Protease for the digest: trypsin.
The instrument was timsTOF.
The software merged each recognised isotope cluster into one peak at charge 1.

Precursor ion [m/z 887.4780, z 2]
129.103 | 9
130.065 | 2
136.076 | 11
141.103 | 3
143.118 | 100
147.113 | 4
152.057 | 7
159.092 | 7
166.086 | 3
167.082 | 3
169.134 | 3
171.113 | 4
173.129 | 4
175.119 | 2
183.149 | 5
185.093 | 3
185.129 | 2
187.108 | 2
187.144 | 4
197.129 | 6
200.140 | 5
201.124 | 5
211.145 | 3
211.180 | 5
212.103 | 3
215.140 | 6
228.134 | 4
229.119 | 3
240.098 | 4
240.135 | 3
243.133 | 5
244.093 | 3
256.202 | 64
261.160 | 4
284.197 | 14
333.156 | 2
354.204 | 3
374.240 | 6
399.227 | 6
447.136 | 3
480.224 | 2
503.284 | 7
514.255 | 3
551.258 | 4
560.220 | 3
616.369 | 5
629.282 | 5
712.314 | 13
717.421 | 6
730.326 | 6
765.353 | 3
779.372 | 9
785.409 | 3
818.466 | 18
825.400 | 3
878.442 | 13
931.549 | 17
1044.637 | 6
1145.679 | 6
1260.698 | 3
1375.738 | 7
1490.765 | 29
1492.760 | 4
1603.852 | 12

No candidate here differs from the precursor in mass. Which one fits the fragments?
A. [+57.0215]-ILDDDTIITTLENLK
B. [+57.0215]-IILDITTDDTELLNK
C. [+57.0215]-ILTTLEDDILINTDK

A
The counts of b and y ions that match are 19 for A, 9 for B and 5 for C.

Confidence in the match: 0.85
Matched peaks: 147.11 (y1+), 374.24 (y3+), 503.28 (y4+), 616.37 (y5+), 717.42 (y6+), 818.47 (y7+), 931.55 (y8+), 1044.64 (y9+), 1145.68 (y10+), 1260.70 (y11+), 1375.74 (y12+), 1490.77 (y13+), 1603.85 (y14+), 171.11 (b1+), 284.20 (b2+), 399.23 (b3+), 514.26 (b4+), 629.28 (b5+), 730.33 (b6+), 129.10 (y1-H2O+), 712.31 (b6-H2O+), 825.40 (b7-H2O+), 143.12 (a1+), 256.20 (a2+), 187.14 (internal-TI-CO), 197.13 (internal-TI-H2O), 200.14 (internal-NL-CO), 201.12 (internal-LD-CO), 215.14 (internal-TI), 228.13 (internal-NL), 229.12 (internal-LD), 243.13 (internal-LE), 244.09 (internal-EN), 447.14 (internal-DDDT)